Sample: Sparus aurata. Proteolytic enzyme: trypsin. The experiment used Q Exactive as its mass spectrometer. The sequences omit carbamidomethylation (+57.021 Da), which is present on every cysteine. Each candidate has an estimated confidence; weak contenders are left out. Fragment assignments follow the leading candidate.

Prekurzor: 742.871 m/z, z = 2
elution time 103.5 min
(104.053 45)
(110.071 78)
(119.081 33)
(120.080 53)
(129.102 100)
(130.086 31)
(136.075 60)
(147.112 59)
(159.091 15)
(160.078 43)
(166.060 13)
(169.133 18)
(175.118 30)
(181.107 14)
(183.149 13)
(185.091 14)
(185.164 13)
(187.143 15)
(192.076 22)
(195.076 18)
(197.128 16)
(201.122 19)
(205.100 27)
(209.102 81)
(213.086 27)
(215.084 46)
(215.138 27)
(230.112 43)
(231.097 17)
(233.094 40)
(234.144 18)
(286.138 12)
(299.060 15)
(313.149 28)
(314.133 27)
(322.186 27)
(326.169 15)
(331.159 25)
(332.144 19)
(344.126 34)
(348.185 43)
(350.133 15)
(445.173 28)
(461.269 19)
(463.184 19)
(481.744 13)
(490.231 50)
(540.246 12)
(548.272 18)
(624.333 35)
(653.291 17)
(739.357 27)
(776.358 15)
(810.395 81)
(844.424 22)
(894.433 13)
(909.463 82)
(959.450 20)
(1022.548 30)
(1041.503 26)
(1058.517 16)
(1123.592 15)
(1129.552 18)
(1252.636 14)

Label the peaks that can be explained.
147.112,y1
234.144,y2
348.185,y3
461.269,y4
624.333,y5
739.357,y6
810.395,y7
909.463,y8
1022.548,y9
1123.592,y10
1252.636,y11
233.094,b2
463.184,b4
129.102,y1-H2O
130.086,y1-NH3
331.159,y3-NH3
215.084,b2-H2O
344.126,b3-H2O
445.173,b4-H2O
205.100,a2
187.143,internal-TL-CO
197.128,internal-TL-H2O
213.086,internal-TE-H2O
215.138,internal-TL
231.097,internal-TE
286.138,internal-VAD
314.133,internal-TET-H2O
332.144,internal-TET
350.133,internal-ADY
104.053,imm(M)
136.075,imm(Y)

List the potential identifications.
MTETLVADYLNSK (high)

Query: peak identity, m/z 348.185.
m/z 348.185 is labelled y3, which refers to the last 3 residues (NSK), charge 1+.

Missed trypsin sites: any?
The peptide contains none.

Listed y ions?
y1, y2, y3, y4, y5, y6, y7, y8, y9, y10 and y11.

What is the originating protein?
Eukaryotic translation initiation factor 4 gamma 2 (EIF4G2, A0A671XJ53), residues 564 to 576.